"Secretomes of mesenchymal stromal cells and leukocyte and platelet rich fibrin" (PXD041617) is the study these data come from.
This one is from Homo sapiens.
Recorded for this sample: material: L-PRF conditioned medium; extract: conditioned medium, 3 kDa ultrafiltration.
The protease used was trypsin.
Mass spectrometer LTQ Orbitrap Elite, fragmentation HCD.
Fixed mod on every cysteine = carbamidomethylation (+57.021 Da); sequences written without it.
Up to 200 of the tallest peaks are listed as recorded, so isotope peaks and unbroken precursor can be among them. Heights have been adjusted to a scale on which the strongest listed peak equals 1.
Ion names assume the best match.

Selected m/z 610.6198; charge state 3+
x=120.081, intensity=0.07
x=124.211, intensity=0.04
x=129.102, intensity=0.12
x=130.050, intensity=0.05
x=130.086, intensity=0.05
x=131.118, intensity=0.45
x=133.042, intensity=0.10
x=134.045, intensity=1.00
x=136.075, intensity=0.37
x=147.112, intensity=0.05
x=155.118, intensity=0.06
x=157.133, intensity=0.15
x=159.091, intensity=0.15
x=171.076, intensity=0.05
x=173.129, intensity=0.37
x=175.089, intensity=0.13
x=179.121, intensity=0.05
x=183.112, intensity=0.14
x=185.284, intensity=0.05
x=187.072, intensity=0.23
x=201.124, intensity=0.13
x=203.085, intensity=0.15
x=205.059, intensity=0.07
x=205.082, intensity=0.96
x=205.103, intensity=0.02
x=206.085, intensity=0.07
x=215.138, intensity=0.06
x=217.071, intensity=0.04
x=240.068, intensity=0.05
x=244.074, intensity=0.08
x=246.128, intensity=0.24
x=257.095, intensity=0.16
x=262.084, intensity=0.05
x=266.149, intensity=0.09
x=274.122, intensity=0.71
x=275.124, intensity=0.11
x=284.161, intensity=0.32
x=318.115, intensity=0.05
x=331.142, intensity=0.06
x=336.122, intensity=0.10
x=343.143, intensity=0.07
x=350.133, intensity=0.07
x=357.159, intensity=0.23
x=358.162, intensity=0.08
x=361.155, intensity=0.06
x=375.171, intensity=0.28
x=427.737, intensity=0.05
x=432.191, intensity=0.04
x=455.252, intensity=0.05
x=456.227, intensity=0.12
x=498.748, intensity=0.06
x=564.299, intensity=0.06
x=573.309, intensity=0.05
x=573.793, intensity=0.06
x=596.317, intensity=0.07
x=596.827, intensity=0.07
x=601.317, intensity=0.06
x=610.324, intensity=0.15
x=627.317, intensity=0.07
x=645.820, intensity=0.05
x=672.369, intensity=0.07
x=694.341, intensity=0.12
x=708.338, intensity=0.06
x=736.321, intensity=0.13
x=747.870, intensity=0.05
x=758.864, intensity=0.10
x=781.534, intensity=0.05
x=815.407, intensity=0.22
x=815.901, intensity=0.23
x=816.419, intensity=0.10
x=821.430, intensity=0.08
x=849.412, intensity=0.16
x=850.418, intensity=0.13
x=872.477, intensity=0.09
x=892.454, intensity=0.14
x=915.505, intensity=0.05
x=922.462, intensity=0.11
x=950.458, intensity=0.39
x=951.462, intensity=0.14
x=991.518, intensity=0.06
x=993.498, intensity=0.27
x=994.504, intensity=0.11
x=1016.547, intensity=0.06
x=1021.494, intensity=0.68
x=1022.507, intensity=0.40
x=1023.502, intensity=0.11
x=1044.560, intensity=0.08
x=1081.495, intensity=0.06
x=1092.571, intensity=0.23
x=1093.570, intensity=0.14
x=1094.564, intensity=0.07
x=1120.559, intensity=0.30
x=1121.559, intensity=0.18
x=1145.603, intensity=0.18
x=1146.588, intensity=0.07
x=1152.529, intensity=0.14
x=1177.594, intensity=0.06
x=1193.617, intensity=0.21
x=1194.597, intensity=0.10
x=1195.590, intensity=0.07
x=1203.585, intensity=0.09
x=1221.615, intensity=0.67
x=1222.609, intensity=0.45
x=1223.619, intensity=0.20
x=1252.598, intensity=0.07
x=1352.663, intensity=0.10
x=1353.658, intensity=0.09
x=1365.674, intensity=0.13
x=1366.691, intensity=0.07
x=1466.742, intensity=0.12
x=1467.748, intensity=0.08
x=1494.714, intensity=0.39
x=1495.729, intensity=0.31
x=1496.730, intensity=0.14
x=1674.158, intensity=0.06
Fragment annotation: 134.045 y1+ | 205.082 y2+ | 336.122 y3+ | 274.122 b2+ | 375.171 b3+ | 915.505 b8+ | 1044.560 b9+ | 1145.603 b10+ | 573.309 b10++ | 1365.674 b12+ | 1494.714 b13+ | 747.870 b13++ | 187.072 y2-H2O+ | 318.115 y3-H2O+ | 357.159 b3-H2O+ | 456.227 b4-H2O+ | 564.299 b10-H2O++ | 645.820 b11-H2O++ | 246.128 a2+ | 343.143 int. CTV-H2O | 350.133 int. YGE | 361.155 int. CTV | 432.191 int. CTVA | 133.042 C(cam) immonium | 136.075 Y immonium | 206.085 y2+ 13C | 275.124 b2+ 13C | 358.162 b3-H2O+ 13C | 1495.729 b13+ 13C | 1496.730 b13+ 13C2
What it could be:
* LCTVATLRETYGEMAD (high)
PTMs: only the fixed ones; Molecular formula: C76H124N20O28S2; Precursor mass error: +2.2 ppm; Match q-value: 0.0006; Protein match: Albumin (ALB, P02768); Protein positions: 98-113; Species: Homo sapiens; Observed mass: 1828.838 Da; Residues the ladder does not order: L1-C2, V4-R8, Y11-G12